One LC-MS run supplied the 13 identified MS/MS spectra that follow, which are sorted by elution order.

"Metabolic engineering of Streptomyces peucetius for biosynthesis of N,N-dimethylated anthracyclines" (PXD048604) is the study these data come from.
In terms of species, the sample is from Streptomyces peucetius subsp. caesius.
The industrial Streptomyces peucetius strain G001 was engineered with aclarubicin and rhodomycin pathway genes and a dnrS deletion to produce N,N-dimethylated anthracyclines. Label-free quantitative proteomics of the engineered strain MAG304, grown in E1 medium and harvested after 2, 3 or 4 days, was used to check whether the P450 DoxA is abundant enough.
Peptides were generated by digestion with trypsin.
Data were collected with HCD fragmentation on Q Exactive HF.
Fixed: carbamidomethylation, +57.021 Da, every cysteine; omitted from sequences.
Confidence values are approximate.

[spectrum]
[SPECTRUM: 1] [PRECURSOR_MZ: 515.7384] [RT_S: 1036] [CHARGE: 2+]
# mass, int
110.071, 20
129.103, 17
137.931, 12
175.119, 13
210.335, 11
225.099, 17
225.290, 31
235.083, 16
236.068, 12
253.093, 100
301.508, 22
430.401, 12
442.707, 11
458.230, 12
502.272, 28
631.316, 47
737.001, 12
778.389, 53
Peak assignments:
m/z 175.12: y1 +R
m/z 502.27: y5
m/z 631.32: y6 +E
m/z 778.39: y7 +F
m/z 458.23: y8²⁺ +H
m/z 253.09: b2 +DH
m/z 235.08: b2-H2O
m/z 225.10: a2
m/z 110.07: H immonium
Interpretation: DHFEAQGAR
ID confidence: 99%
Molecular formula: C43H63N15O15; Calculated mass: 1029.4628 Da; Backbone bonds with an ion: 5 of 8; Source protein: Fumarate hydratase class II (fumC, A0ABY6IBB9); Location: 263-271; Species: Streptomyces peucetius; Residues the ladder does not order: A5-A8

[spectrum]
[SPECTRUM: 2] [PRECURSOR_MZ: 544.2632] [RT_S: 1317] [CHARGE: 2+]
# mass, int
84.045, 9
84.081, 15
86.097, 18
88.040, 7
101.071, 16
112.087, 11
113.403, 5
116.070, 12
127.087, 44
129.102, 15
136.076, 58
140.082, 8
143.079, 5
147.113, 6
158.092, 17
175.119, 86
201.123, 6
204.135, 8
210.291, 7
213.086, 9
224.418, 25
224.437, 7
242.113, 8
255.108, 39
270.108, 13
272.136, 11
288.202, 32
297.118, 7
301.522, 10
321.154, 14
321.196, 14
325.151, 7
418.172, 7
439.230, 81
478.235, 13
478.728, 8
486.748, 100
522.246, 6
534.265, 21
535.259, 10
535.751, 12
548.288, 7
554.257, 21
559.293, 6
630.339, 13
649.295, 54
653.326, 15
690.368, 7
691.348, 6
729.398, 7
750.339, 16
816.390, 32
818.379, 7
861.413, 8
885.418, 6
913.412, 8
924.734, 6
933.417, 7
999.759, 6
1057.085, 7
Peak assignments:
m/z 175.12: y1 +R
m/z 439.23: y3 +TY
m/z 554.26: y4 +D
m/z 653.33: y5 +V
m/z 816.39: y6 +Y
m/z 486.75: y7²⁺ +R
m/z 272.14: b2 +DR
m/z 534.27: b4 +YV
m/z 649.30: b5 +D
m/z 325.15: b5²⁺
m/z 750.34: b6 +T
m/z 913.41: b7 +Y
m/z 158.09: y1-NH3
m/z 321.15: y2-NH3
m/z 478.24: y7-NH3²⁺
m/z 255.11: b2-NH3
m/z 418.17: b3-NH3
m/z 88.04: a1
m/z 535.26: precursor-H2O²⁺
m/z 535.75: precursor-NH3²⁺
m/z 112.09: R-NH3 immonium
m/z 136.08: Y immonium
Interpretation: DRYVDTYR
ID confidence: 99%
Molecular formula: C47H70N14O16; Calculated mass: 1086.5094 Da; Backbone bonds with an ion: 7 of 7; Residues the ladder does not order: none

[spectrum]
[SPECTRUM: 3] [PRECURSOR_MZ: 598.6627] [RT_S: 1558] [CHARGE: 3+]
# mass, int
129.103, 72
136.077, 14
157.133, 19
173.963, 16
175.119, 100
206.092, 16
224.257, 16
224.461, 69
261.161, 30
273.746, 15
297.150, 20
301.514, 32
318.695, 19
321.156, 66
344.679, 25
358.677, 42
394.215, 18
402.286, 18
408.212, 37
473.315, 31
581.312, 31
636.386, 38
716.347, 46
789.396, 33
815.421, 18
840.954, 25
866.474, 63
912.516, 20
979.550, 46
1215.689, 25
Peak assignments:
m/z 175.12: y1 +R
m/z 402.29: y3 +VK
m/z 473.32: y4 +A
m/z 636.39: y5 +Y
m/z 318.70: y5²⁺
m/z 866.47: y7 +TE
m/z 979.55: y8 +L
m/z 1215.69: y10 +HV
m/z 840.95: y14²⁺
m/z 716.35: b6
m/z 358.68: b6²⁺
m/z 815.42: b7 +V
m/z 408.21: b7²⁺
m/z 157.13: a2
m/z 136.08: Y immonium
Interpretation: IAQHEHVLTEYAVKR
ID confidence: 99%
Molecular formula: C80H128N24O23; Calculated mass: 1792.9584 Da; Backbone bonds with an ion: 9 of 14; Residues the ladder does not order: A2-E5, T9-E10, V13-K14

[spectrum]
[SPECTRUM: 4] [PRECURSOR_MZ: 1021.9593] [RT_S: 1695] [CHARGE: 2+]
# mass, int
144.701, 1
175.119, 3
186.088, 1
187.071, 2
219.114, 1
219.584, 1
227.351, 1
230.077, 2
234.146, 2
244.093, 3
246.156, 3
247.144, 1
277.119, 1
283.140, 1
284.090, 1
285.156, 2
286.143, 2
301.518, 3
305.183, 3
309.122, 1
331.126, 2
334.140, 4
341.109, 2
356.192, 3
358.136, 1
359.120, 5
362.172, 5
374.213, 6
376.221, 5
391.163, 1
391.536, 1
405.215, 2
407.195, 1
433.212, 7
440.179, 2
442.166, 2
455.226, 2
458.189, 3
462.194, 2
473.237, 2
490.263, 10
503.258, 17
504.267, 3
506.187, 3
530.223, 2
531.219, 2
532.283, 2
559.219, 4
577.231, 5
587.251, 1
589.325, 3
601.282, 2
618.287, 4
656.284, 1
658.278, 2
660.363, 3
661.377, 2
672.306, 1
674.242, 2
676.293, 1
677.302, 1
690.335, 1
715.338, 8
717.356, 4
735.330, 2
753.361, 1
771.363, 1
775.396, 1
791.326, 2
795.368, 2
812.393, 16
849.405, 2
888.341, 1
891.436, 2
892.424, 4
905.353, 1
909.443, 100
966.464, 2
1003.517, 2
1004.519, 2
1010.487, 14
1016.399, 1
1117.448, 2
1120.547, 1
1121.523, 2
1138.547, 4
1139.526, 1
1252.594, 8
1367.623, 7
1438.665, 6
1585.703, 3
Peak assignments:
m/z 175.12: y1 +R
m/z 246.16: y2 +A
m/z 374.21: y3 +Q
m/z 503.26: y4 +E
m/z 618.29: y5 +D
m/z 715.34: y6 +P
m/z 812.39: y7 +P
m/z 909.44: y8 +P
m/z 1010.49: y9 +T
m/z 1138.55: y10 +Q
m/z 1252.59: y11 +N
m/z 1367.62: y12 +D
m/z 1438.67: y13 +A
m/z 1585.70: y14 +F
m/z 458.19: b5
m/z 676.29: b7 +FA
m/z 791.33: b8 +D
m/z 905.35: b9 +N
m/z 795.37: y7-NH3
m/z 891.44: y8-H2O
m/z 892.42: y8-NH3
m/z 1120.55: y10-H2O
m/z 1121.52: y10-NH3
m/z 440.18: b5-H2O
m/z 587.25: b6-H2O
m/z 658.28: b7-H2O
m/z 888.34: b9-NH3
m/z 1016.40: b10-NH3
m/z 1117.45: b11-NH3
m/z 187.07: internal GE
m/z 219.11: internal FA
m/z 230.08: internal DN
m/z 244.09: internal GGE
m/z 277.12: internal EF
m/z 334.14: internal GEF
m/z 358.14: internal DNQ
m/z 359.12: internal DGGE
m/z 391.16: internal GGEF
m/z 407.20: internal PPPD
Interpretation: VDGGEFADNQTPPPDEQAR
ID confidence: 99%
Molecular formula: C85H127N25O34; Calculated mass: 2041.8977 Da; Backbone bonds with an ion: 14 of 18; Source protein: SCO5389 family protein (OGH68_25140, A0ABY6IER8); Location: 47-65; Species: Streptomyces peucetius; Residues the ladder does not order: V1-E5

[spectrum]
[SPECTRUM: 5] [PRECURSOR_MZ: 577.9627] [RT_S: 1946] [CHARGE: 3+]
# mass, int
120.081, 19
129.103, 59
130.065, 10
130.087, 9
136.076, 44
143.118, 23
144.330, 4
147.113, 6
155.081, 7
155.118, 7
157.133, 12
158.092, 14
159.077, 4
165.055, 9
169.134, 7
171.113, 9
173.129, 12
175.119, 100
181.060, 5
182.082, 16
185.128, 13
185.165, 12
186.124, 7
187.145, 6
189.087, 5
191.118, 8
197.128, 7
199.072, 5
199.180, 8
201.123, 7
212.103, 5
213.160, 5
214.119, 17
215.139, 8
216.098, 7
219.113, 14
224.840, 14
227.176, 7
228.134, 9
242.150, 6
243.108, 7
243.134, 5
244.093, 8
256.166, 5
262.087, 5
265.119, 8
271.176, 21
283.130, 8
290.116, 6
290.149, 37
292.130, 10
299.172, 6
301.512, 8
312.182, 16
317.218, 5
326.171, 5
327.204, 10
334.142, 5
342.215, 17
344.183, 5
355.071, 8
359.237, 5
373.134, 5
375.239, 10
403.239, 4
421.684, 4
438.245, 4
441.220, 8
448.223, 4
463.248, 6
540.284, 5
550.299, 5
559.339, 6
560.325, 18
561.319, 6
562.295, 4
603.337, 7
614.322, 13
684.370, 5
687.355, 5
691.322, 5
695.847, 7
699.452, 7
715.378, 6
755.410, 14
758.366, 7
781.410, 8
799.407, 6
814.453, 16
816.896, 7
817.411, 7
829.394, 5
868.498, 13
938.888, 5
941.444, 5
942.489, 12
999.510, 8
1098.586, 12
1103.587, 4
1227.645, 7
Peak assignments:
m/z 175.12: y1 +R
m/z 312.18: y2 +H
m/z 441.22: y3 +E
m/z 540.28: y4 +V
m/z 755.41: y6 +SK
m/z 868.50: y7 +L
m/z 1098.59: y9 +TE
m/z 1227.65: y10 +E
m/z 614.32: y10²⁺
m/z 695.85: y11²⁺ +Y
m/z 816.90: y14²⁺ +AGN
m/z 171.11: b2 +VA
m/z 228.13: b3 +G
m/z 158.09: y1-NH3
m/z 143.12: a2
m/z 243.11: internal AGN
m/z 326.17: internal TEL-H2O
m/z 344.18: internal TEL
m/z 136.08: Y immonium
Interpretation: VAGNYETELSKVEHR
ID confidence: 99%
Molecular formula: C74H118N22O26; Calculated mass: 1730.8588 Da; Backbone bonds with an ion: 12 of 14; Residues the ladder does not order: T7-E8, S10-K11

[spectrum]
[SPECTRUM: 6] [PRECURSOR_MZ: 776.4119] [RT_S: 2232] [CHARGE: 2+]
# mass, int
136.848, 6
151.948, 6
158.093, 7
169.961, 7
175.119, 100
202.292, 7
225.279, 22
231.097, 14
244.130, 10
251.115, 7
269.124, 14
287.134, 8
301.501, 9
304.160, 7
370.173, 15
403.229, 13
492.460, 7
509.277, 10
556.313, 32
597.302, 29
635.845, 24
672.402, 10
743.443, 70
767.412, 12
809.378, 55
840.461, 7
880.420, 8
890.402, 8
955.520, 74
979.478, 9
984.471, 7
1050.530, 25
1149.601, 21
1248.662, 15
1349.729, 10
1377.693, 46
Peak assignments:
m/z 175.12: y1 +R
m/z 304.16: y2 +E
m/z 403.23: y3 +V
m/z 672.40: y6 +VAV
m/z 743.44: y7 +A
m/z 955.52: y9 +PD
m/z 556.31: y10²⁺ +R
m/z 597.30: b5
m/z 809.38: b7 +PD
m/z 880.42: b8 +A
m/z 979.48: b9 +V
m/z 1050.53: b10 +A
m/z 1149.60: b11 +V
m/z 1248.66: b12 +V
m/z 1377.69: b13 +E
m/z 158.09: y1-NH3
m/z 287.13: y2-NH3
m/z 840.46: y8-H2O
m/z 767.41: precursor-H2O²⁺
m/z 231.10: internal TE
Interpretation: [-17.0265]-QVTERPDAVAVVER
ID confidence: 99%
Molecular formula: C66H110N20O23; Calculated mass: 1550.8053 Da; Backbone bonds with an ion: 9 of 13; Residues the ladder does not order: Q1-E4, P6-D7

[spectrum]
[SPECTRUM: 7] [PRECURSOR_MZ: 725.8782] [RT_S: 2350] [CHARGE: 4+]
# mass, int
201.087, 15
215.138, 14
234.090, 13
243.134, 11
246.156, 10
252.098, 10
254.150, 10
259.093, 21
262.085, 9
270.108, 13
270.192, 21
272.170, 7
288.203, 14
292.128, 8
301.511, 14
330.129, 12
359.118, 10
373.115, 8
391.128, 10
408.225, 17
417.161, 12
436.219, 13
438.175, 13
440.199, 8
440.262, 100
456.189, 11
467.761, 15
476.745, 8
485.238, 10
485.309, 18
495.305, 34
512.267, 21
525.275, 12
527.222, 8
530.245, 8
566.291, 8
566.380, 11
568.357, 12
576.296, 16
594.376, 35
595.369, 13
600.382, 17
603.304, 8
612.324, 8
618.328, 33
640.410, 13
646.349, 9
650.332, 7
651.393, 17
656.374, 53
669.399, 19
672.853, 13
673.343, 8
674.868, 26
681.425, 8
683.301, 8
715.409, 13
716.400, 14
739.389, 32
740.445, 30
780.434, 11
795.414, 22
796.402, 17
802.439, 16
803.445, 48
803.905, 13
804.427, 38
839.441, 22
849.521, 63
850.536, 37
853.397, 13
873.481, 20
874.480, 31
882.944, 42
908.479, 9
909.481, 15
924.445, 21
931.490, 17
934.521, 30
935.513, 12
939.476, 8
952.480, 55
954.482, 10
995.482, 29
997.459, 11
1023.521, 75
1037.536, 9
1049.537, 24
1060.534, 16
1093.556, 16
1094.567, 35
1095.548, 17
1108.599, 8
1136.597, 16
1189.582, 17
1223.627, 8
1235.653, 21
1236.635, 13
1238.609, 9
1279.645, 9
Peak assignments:
m/z 246.16: y2 +AR
m/z 440.26: y4 +PP
m/z 568.36: y5 +K
m/z 669.40: y6 +T
m/z 740.45: y7 +A
m/z 934.52: y9 +GH
m/z 467.76: y9²⁺
m/z 1049.54: y10 +D
m/z 525.28: y10²⁺
m/z 1235.65: y12 +SV
m/z 618.33: y12²⁺
m/z 674.87: y13²⁺ +I
m/z 739.39: y14²⁺ +E
m/z 803.91: y15²⁺ +E
m/z 839.44: y16²⁺ +A
m/z 882.94: y17²⁺ +S
m/z 939.48: y18²⁺ +L
m/z 650.33: y19³⁺ +A
m/z 270.19: b2 +RL
m/z 495.31: b4 +PQ
m/z 594.38: b5 +V
m/z 651.39: b6 +G
m/z 780.43: b7 +E
m/z 952.48: b9 +GD
m/z 476.75: b9²⁺
m/z 1023.52: b10 +A
m/z 512.27: b10²⁺
m/z 1136.60: b11 +L
m/z 1223.63: b12 +S
m/z 612.32: b12²⁺
m/z 1279.65: b25²⁺
m/z 566.29: y11-NH3²⁺
m/z 795.41: y15-NH3²⁺
m/z 566.38: a5
m/z 201.09: internal AE
m/z 215.14: internal EI-CO
m/z 243.13: internal EI
m/z 259.09: internal EE
m/z 330.13: internal AEE
m/z 359.12: internal GEGD
m/z 417.16: internal SAEE
Interpretation: RLPQVGEGDALSAEEISVDGHATKPPAR
ID confidence: 99%
Molecular formula: C123H202N38O43; Calculated mass: 2899.4788 Da; Backbone bonds with an ion: 21 of 27; Residues the ladder does not order: R1-L2, P3-Q4, G8-D9, S17-V18, G20-H21, A27-R28

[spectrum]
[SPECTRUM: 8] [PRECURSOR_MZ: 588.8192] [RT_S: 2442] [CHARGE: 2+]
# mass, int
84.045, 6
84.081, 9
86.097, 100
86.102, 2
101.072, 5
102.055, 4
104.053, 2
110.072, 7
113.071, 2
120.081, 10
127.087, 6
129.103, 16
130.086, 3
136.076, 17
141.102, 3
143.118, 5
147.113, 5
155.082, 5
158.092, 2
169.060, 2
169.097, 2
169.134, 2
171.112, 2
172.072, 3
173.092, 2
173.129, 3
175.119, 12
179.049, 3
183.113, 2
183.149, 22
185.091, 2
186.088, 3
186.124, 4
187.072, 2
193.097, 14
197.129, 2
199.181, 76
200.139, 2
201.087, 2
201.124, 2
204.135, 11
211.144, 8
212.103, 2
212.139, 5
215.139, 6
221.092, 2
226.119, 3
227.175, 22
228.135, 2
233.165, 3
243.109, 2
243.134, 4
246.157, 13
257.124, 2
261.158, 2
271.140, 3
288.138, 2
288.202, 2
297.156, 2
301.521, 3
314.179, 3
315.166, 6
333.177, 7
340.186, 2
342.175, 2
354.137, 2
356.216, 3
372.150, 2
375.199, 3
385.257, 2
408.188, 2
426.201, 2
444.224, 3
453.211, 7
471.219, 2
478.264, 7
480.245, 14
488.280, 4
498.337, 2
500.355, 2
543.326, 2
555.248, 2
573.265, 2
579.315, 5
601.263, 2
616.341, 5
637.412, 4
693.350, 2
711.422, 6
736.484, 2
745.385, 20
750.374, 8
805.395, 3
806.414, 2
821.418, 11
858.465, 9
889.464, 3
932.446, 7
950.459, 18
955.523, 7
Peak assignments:
m/z 147.11: y1 +K
m/z 204.14: y2 +G
m/z 333.18: y3 +E
m/z 480.25: y4 +F
m/z 579.32: y5 +V
m/z 693.35: y6 +N
m/z 750.37: y7 +G
m/z 821.42: y8 +A
m/z 950.46: y9 +E
m/z 227.18: b2 +LI
m/z 356.22: b3 +E
m/z 129.10: y1-H2O
m/z 130.09: y1-NH3
m/z 186.12: y2-H2O
m/z 315.17: y3-H2O
m/z 932.45: y9-H2O
m/z 199.18: a2
m/z 169.06: internal EG-H2O
m/z 172.07: internal GN
m/z 173.09: internal EA-CO
m/z 187.07: internal EG
m/z 201.09: internal EA
m/z 215.14: internal IE-CO
m/z 243.11: internal AGN
m/z 243.13: internal IE
m/z 271.14: internal GNV
m/z 342.18: internal AGNV
m/z 372.15: internal EAGN
m/z 84.05: E-H2O immonium
m/z 84.08: K-NH3 immonium
m/z 86.10: L/I immonium
m/z 102.06: E immonium
m/z 120.08: F immonium
Interpretation: LIEAGNVFEGK
ID confidence: 99%
Molecular formula: C53H85N13O17; Calculated mass: 1175.6186 Da; Backbone bonds with an ion: 9 of 10; Residues the ladder does not order: none
Another precursor seems to contribute: GYPIEQLAER/2 at m/z 588.31, with y1 175.12, b2 221.09, y3 375.20, y4 488.28, y5 616.34, y6 745.39, y7 858.47, y8 955.52

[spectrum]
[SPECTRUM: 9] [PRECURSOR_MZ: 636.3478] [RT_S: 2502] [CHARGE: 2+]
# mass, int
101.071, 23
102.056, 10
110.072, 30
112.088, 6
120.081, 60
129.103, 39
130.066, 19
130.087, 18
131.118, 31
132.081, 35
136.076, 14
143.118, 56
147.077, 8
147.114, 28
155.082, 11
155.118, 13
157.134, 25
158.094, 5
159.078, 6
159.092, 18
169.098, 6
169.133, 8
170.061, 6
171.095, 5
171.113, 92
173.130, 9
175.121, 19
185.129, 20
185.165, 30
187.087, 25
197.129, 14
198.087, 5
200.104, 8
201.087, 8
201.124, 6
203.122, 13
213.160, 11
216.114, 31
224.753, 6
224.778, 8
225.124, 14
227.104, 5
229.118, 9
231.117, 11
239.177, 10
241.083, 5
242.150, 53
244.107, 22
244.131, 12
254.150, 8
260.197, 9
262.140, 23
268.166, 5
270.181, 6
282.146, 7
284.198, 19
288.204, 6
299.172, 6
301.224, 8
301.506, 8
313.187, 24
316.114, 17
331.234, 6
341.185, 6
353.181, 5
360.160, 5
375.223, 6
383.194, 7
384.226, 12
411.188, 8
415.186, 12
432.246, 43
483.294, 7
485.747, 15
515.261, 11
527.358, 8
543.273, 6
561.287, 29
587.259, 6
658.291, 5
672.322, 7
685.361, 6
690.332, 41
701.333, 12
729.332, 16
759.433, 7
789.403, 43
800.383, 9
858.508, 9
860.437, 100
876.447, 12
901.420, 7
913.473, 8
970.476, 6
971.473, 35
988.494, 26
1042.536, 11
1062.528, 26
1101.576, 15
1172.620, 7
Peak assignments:
m/z 147.11: y1 +K
m/z 262.14: y2 +D
m/z 375.22: y3 +L
m/z 432.25: y4 +G
m/z 561.29: y5 +E
m/z 690.33: y6 +E
m/z 789.40: y7 +V
m/z 860.44: y8 +A
m/z 988.49: y9 +Q
m/z 1101.58: y10 +L
m/z 1172.62: y11 +A
m/z 171.11: b2 +VA
m/z 284.20: b3 +L
m/z 483.29: b5 +QA
m/z 129.10: y1-H2O
m/z 130.09: y1-NH3
m/z 244.13: y2-H2O
m/z 543.27: y5-H2O
m/z 672.32: y6-H2O
m/z 970.48: y9-H2O
m/z 971.47: y9-NH3
m/z 485.75: y9-H2O²⁺
m/z 143.12: a2
m/z 299.17: internal QAV
m/z 313.19: internal ALQ
m/z 316.11: internal EEG
m/z 384.23: internal ALQA
m/z 415.19: internal VEEG
m/z 101.07: Q immonium
m/z 102.06: E immonium
Interpretation: VALQAVEEGLDK
ID confidence: 99%
Molecular formula: C55H94N14O20; Calculated mass: 1270.6769 Da; Backbone bonds with an ion: 11 of 11; Source protein: 3-isopropylmalate dehydratase large subunit (leuC, A0ABY6ICB7); Location: 382-393; Species: Streptomyces peucetius; Residues the ladder does not order: none
Another precursor seems to contribute: VMEIDGLGPEGR/2 at m/z 636.82, with y1 175.12, b2 231.12, b3 360.16, y5 515.26, y7 685.36, y9 913.47

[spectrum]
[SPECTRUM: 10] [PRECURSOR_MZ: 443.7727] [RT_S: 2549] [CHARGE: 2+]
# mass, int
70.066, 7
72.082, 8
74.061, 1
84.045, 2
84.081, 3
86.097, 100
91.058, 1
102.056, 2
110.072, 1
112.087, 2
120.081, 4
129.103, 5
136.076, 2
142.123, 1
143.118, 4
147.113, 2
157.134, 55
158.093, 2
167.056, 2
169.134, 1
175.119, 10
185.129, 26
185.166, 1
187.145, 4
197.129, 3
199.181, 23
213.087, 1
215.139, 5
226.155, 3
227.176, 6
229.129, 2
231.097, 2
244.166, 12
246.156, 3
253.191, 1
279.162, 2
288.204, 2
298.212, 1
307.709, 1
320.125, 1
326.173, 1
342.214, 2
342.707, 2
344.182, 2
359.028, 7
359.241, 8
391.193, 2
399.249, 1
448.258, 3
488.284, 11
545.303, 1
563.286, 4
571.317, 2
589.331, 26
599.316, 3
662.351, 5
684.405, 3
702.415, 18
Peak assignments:
m/z 175.12: y1 +R
m/z 246.16: y2 +A
m/z 359.24: y3 +L
m/z 488.28: y4 +E
m/z 589.33: y5 +T
m/z 702.42: y6 +L
m/z 185.13: b2 +AL
m/z 298.21: b3 +L
m/z 158.09: y1-NH3
m/z 229.13: y2-NH3
m/z 342.21: y3-NH3
m/z 571.32: y5-H2O
m/z 684.41: y6-H2O
m/z 342.71: y6-H2O²⁺
m/z 399.25: y7-H2O²⁺
m/z 157.13: a2
m/z 187.15: internal LT-CO
m/z 197.13: internal LT-H2O
m/z 199.18: internal LL-CO
m/z 213.09: internal TE-H2O
m/z 215.14: internal LT
m/z 227.18: internal LL
m/z 231.10: internal TE
m/z 326.17: internal LTE-H2O
m/z 344.18: internal LTE
m/z 74.06: T immonium
m/z 84.05: E-H2O immonium
m/z 86.10: L/I immonium
m/z 102.06: E immonium
m/z 112.09: R-NH3 immonium
Interpretation: ALLTELAR
ID confidence: 99%
Molecular formula: C39H71N11O12; Calculated mass: 885.5284 Da; Backbone bonds with an ion: 6 of 7; Source protein: GNAT family N-acetyltransferase (OGH68_16565, A0ABY6I7G1); Location: 98-105; Species: Streptomyces peucetius; Residues the ladder does not order: A1-L2

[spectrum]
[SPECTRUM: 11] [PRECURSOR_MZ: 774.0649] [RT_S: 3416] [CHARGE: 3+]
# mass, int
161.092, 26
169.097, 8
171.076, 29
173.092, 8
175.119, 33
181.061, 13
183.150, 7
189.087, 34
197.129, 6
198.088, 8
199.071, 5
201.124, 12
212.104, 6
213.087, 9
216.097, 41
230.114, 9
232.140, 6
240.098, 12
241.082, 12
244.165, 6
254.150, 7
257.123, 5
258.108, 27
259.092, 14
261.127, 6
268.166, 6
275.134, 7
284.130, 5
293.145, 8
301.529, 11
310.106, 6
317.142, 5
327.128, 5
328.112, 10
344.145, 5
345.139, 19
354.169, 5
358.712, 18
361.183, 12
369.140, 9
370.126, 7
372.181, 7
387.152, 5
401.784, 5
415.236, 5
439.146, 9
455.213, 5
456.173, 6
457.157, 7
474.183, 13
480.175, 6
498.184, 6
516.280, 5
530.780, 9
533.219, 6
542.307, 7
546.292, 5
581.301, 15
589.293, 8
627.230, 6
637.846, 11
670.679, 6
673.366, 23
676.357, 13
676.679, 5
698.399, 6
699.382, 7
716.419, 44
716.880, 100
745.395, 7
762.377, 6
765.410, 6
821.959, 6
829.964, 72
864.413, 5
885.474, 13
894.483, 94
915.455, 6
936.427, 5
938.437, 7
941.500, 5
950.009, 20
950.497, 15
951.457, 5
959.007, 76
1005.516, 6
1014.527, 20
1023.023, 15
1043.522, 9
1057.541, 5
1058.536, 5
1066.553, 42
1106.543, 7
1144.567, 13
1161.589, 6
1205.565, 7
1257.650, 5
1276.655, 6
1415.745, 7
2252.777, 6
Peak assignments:
m/z 175.12: y1 +R
m/z 716.42: y6
m/z 358.71: y6²⁺
m/z 530.78: y10²⁺
m/z 1161.59: y11 +T
m/z 581.30: y11²⁺
m/z 637.85: y12²⁺ +I
m/z 673.37: y13²⁺ +A
m/z 716.88: y14²⁺ +S
m/z 829.96: y16²⁺ +II
m/z 894.48: y17²⁺ +E
m/z 959.01: y18²⁺ +E
m/z 1023.02: y19²⁺ +Q
m/z 1066.55: y20²⁺ +S
m/z 189.09: b2 +ST
m/z 533.22: b5 +SQE
m/z 415.24: y3-NH3
m/z 698.40: y6-H2O
m/z 699.38: y6-NH3
m/z 915.46: y8-NH3
m/z 1043.52: y10-NH3
m/z 1144.57: y11-NH3
m/z 1257.65: y12-NH3
m/z 1415.75: y14-NH3
m/z 885.47: y17-H2O²⁺
m/z 950.01: y18-H2O²⁺
m/z 950.50: y18-NH3²⁺
m/z 1014.53: y19-NH3²⁺
m/z 1057.54: y20-H2O²⁺
m/z 171.08: b2-H2O
m/z 258.11: b3-H2O
m/z 387.15: b4-NH3
m/z 161.09: a2
m/z 173.09: internal AT
m/z 198.09: internal SQ-H2O
m/z 201.12: internal IS
m/z 212.10: internal TGA-H2O
m/z 216.10: internal SQ
m/z 230.11: internal TGA
m/z 241.08: internal EE-H2O
m/z 259.09: internal EE
m/z 327.13: internal SQE-H2O
m/z 345.14: internal SQE
m/z 474.18: internal SQEE
Interpretation: STSQEEIISAITGATDNAVTRR
ID confidence: 99%
Molecular formula: C94H162N30O38; Calculated mass: 2319.1666 Da; Backbone bonds with an ion: 12 of 21; Source protein: ATP-binding cassette domain-containing protein (OGH68_29065, A0ABY6IG06); Location: 232-253; Species: Streptomyces peucetius; Residues the ladder does not order: S1-T2, G13-D16, N17-R21

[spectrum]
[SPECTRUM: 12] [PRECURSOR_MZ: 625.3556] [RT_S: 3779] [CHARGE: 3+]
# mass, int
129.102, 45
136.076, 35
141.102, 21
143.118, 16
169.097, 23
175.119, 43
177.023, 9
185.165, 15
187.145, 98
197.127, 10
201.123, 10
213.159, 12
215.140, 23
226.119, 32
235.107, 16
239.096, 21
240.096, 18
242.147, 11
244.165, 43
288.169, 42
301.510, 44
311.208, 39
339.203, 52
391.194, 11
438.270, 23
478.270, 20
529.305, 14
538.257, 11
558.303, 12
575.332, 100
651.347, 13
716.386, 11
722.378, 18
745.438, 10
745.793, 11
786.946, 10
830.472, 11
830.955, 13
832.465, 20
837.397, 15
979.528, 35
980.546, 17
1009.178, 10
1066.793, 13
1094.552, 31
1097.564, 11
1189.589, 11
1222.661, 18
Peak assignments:
m/z 175.12: y1 +R
m/z 478.27: y4 +GFV
m/z 575.33: y5 +P
m/z 288.17: y5²⁺
m/z 745.44: y7 +GL
m/z 832.47: y8 +S
m/z 979.53: y9 +F
m/z 1094.55: y10 +D
m/z 1222.66: y11 +K
m/z 830.47: y16²⁺
m/z 215.14: b2 +TL
m/z 558.30: y5-NH3
m/z 197.13: b2-H2O
m/z 187.15: a2
m/z 141.10: internal PA-CO
m/z 169.10: internal PA
m/z 185.17: internal LV-CO
m/z 213.16: internal LV
m/z 226.12: internal PAG
m/z 235.11: internal FS
m/z 339.20: internal LPAG
m/z 438.27: internal PAGLV
Interpretation: TLPAGLVKDFSGLPGFVR
ID confidence: 99%
Molecular formula: C88H140N22O23; Calculated mass: 1873.0462 Da; Backbone bonds with an ion: 9 of 17; Residues the ladder does not order: T1-L2, P3-V7, G12-L13, G15-V17

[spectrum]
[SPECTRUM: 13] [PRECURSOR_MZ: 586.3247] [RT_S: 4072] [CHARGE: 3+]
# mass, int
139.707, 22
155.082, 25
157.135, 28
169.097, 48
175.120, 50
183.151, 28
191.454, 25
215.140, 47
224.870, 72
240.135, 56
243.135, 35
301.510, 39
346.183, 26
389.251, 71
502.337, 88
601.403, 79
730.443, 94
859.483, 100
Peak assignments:
m/z 175.12: y1 +R
m/z 389.25: y3 +TL
m/z 502.34: y4 +L
m/z 601.40: y5 +V
m/z 730.44: y6 +E
m/z 859.48: y7 +E
m/z 169.10: internal PA
m/z 215.14: internal TL
m/z 240.14: internal PAA
m/z 243.14: internal LE
Interpretation: MAETLPAALEEVLTLR
ID confidence: 90%
Molecular formula: C77H133N19O25S; Calculated mass: 1755.9441 Da; Backbone bonds with an ion: 6 of 15; Residues the ladder does not order: M1-L9, T14-L15